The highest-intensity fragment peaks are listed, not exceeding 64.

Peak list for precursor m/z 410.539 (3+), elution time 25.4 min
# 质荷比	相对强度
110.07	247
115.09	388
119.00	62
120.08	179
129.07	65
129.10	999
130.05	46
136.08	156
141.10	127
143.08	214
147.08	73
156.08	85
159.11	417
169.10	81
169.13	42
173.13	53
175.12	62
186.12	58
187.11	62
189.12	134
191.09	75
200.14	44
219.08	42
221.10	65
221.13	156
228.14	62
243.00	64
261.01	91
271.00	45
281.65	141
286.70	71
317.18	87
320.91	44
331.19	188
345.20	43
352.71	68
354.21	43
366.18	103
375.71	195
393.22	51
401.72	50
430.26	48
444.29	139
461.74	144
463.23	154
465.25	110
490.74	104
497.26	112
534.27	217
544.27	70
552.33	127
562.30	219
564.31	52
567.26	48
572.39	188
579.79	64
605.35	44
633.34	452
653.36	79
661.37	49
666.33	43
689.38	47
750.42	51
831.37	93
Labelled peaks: 115.09 is a2 | 136.08 is imm Y | 143.08 is b2 | 221.10 is y2 | 461.74 is b9²⁺ | 544.27 is y10²⁺ | 567.26 is y5 | 579.79 is y11²⁺ | 831.37 is y7
Shortlist: {"AAGAKTYKMSMA": "99%"}
Mods: none | Chemical formula: C52H88N14O16S2 | Theoretical neutral mass: 1228.5944 Da | Bond coverage: 6 of 11 | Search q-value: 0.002 | Protein: Carbamoyl-phosphate synthase [ammonia], mitochondrial (CPS1, P31327) | Residues the ladder does not order: G3-K5, T6-Y7, K8-M9, M11-A12

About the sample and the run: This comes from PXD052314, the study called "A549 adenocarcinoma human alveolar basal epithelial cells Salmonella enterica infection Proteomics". The study's record names Escherichia coli and Homo sapiens. Recorded for this sample: strain: A549; material: cells. Undigested sample; no protease applied. Precursors were fragmented using HCD; instrument: Orbitrap Exploris 480.